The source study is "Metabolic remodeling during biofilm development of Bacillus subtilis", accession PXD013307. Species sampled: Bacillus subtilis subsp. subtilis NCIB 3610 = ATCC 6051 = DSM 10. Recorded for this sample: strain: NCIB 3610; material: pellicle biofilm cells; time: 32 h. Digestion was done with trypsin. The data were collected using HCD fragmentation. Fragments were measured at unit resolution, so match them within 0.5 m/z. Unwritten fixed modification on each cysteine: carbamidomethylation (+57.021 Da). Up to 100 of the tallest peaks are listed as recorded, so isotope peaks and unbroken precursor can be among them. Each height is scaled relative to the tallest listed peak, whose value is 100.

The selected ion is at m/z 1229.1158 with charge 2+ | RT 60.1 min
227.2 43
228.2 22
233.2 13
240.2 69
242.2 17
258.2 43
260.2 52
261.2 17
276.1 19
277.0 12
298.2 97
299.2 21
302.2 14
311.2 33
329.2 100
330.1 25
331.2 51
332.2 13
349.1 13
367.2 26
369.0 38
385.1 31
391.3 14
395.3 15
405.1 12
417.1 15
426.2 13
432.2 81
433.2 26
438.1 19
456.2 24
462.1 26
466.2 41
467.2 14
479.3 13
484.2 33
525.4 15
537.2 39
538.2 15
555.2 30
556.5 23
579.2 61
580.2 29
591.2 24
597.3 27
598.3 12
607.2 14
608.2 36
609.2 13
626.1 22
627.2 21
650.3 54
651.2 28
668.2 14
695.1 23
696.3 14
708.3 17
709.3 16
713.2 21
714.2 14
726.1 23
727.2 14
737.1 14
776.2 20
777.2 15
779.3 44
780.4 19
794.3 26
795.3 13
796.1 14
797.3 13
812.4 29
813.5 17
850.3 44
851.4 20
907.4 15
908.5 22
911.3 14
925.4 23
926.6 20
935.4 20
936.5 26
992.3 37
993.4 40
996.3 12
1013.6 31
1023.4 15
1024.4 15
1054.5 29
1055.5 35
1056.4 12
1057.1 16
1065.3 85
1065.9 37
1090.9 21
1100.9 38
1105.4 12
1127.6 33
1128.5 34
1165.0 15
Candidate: EKAPEASVLEFENYAEAFTALK
Confidence: firm
Mods: none; Monoisotopic mass: 2456.2111 Da; Bond coverage: 17 of 21; Protein: ABC transporter glutamine-binding protein GlnH (glnH, O34563); Location: 174-195; Observed mass: 2456.217 Da; Residues whose order the peaks leave open: E1-K2, F11-E12, N13-Y14, L21-K22
Peak identities:
260.2 y2
329.2 b3
331.2 y3
426.2 b4
432.2 y4
433.2 y4 isotope
537.2 b5-H2O
555.2 b5
579.2 y5
580.2 y5 isotope
608.2 b6-H2O
626.1 b6
650.3 y6
651.2 y6 isotope
713.2 b7
779.3 y7
780.4 y7 isotope
794.3 b8-H2O
812.4 b8
813.5 b8 isotope
850.3 y8
851.4 y8 isotope
907.4 b9-H2O or y16-H2O++
908.5 b9-NH3
925.4 b9
1013.6 y9 or b18++
1054.5 b10
1100.9 y20++
1127.6 y10